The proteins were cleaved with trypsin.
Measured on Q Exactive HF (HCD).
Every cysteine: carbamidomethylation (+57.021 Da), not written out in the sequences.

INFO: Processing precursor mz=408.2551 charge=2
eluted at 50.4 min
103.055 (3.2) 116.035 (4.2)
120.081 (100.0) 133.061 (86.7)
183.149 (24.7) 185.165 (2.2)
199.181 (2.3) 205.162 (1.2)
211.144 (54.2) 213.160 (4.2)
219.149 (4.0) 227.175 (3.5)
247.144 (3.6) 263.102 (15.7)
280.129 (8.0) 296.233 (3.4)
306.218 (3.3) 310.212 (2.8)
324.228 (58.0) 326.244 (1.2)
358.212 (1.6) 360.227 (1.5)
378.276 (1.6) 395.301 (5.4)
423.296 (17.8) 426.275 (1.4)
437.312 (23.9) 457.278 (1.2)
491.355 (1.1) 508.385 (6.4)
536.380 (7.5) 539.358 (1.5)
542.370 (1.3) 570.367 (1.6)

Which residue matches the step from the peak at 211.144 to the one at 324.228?
Gap of 113.084 observed, consistent with residue mass 113.084 for leucine or isoleucine (L/I).

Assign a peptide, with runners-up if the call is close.
LPIIVFN (highly likely, 95%)

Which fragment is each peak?
116.035 y1-NH3+
120.081 immonium F
133.061 y1+
183.149 a2+
185.165 int IV-CO
199.181 int II-CO
211.144 b2+
213.160 int IV
219.149 int VF-CO
227.175 int II
247.144 int VF
263.102 y2-NH3+
280.129 y2+
296.233 a3+
306.218 b3-H2O+
324.228 b3+
326.244 int IIV
360.227 int IVF
423.296 int PIIV
437.312 b4+
508.385 a5+
536.380 b5+
570.367 int PIIVF

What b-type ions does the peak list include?
b2, b3, b4 and b5.

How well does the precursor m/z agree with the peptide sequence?
The error is +0.5 ppm relative to the theoretical m/z of 408.2549.

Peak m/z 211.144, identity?
The annotation at m/z 211.144 is b2+, which stands for the first 2 residues (LP), charge 1+.

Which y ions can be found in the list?
y1 and y2.